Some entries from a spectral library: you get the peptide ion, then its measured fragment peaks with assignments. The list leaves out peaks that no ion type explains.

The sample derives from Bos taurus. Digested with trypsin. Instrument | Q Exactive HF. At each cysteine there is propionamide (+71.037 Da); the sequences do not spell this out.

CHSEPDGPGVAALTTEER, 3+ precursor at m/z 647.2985
175.1188 73 y1
212.1033 29 int GPG
213.0865 25 int PD
242.1500 20 int VAA
304.1619 23 y2
312.1126 16 b2
467.1816 17 b9-H2O++
476.1868 45 b9++
525.7164 37 b10++
528.1896 23 b4
534.2498 30 y4
561.2449 18 b11++
635.2969 87 y5
641.2924 20 parent-H2O+++
740.2654 17 b6
748.3824 68 y6
797.2851 41 b7
819.4202 93 y7
890.4548 85 y8
933.3544 16 b9-H2O
951.3558 100 b9
1050.4209 18 b10
P(correct): 0.99

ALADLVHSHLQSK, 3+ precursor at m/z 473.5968
110.0713 17 imm. H
129.1021 25 y1-H2O
130.0863 5 y1-NH3
147.1124 13 y1
157.1333 100 a2
185.1284 30 b2
201.1230 6 int DL-CO
229.1186 6 int DL
234.1437 16 y2
300.1546 21 int LAD
418.7209 19 y7++
468.2596 6 y8++
524.7967 14 y9++
582.3124 11 y10++
608.8243 7 y11-H2O++
612.3418 6 y5
617.8300 47 y11++
674.3705 5 y12++
699.3781 17 y6
836.4367 25 y7
P(correct): 0.99

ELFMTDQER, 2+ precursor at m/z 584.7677
84.0444 19 imm. E-H2O
86.0966 100 imm. L/I
101.0709 15 imm. Q
102.0553 22 a1
104.0526 13 imm. M
120.0805 49 imm. F
175.1181 24 y1
215.1385 35 a2
225.1221 7 b2-H2O
243.1338 12 b2
372.1859 7 b3-H2O
432.2166 7 y3
547.2455 13 y4
648.2880 30 y5
779.3198 20 y6
926.3955 18 y7
P(correct): 0.99

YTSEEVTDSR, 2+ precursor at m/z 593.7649
84.0450 29 imm. E-H2O
102.0550 41 imm. E
136.0758 100 imm. Y
175.1195 35 y1
237.1232 93 a2
262.1507 84 y2
559.2794 28 y5-H2O
577.2895 21 y5
706.3318 47 y6
922.4166 97 y8
P(correct): 0.98

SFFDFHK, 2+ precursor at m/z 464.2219
84.0812 11 imm. K-NH3
88.0396 5 imm. D
110.0714 16 imm. H
120.0810 39 imm. F
129.1023 12 y1-H2O
130.0863 6 y1-NH3
147.1127 15 y1
207.1129 100 a2
235.1070 13 b2
284.1707 8 y2
285.1344 3 int FH
431.2393 8 y3
546.2679 10 y4
675.3203 6 y5-H2O
693.3345 21 y5
P(correct): 0.99